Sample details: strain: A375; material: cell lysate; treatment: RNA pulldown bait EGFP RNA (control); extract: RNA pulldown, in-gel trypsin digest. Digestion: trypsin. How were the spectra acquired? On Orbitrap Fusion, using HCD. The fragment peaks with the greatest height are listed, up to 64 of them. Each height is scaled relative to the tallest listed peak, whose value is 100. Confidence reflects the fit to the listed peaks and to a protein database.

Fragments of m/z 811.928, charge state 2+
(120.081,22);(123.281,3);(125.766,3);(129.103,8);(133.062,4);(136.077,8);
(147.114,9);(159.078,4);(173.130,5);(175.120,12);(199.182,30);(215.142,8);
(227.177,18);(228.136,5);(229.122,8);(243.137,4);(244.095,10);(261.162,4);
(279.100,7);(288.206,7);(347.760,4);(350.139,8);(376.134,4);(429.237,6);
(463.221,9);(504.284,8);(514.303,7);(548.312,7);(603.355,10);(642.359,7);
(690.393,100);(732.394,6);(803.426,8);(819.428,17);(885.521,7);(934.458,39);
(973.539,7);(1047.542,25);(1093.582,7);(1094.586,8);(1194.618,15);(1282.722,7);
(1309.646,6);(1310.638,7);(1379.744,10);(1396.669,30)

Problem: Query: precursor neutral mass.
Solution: 1621.841 Da, found by subtracting 1.00728 from the m/z and multiplying the difference by 2.

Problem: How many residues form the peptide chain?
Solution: It contains 14 residues.

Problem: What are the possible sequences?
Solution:
1) LLSDFLDSEVSELR: 99%

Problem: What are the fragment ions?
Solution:
120.081	immonium F
175.120	y1
199.182	a2
215.142	internal EL-CO
227.177	b2
229.122	internal LD
243.137	internal EL
261.162	internal FL
288.206	y2
350.139	internal SDF
429.237	b4
463.221	internal LSDF
504.284	y4
603.355	y5
732.394	y6
819.428	y7
934.458	y8
1047.542	y9
1194.618	y10
1309.646	y11
1396.669	y12